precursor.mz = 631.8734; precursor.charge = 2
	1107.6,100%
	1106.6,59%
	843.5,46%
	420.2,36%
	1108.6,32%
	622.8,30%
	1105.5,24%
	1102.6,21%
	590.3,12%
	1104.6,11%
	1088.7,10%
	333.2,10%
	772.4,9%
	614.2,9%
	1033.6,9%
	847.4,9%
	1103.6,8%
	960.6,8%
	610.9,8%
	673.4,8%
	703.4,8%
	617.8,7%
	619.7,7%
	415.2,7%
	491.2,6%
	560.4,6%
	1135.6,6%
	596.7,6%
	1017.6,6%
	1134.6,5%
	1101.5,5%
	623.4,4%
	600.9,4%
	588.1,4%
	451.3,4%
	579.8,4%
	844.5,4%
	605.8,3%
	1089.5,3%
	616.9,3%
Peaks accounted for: [(420.2, "b1"), (491.2, "b2"), (560.4, "y6"), (590.3, "b3"), (622.8, "p-H2O++"), (673.4, "y7"), (703.4, "b4"), (772.4, "y8"), (843.5, "y9"), (844.5, "y9 isotope"), (847.4, "b6"), (960.6, "b7"), (1017.6, "b8"), (1088.7, "b9"), (1089.5, "b9 isotope")]
Possible peptides:
1. [TMTpro]-DAVLSGLGAR [0.99]
Mods: a TMTpro tag on the N-terminus; Molecular formula: C48[13C]7H96N14[15N]2O17; Calculated monoisotopic mass: 1261.7315 Da; Error: +0.6 ppm; Bonds covered: 8 of 9; From protein: Flavin reductase (KY5_4774c, A0A291QDU5); Location: 65-74; Organism: Streptomyces formicae; Precursor neutral mass: 1261.732 Da

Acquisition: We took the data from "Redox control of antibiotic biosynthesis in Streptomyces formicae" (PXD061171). Taxon: Streptomyces formicae. Recorded for this sample: material: whole-cell biomass; medium: SFM agar; time: 5 days growth. Protein digestion was performed with trypsin. Precursors were fragmented using CID; instrument: Orbitrap Eclipse. Low-resolution MS/MS; allow 0.5 m/z on fragment masses.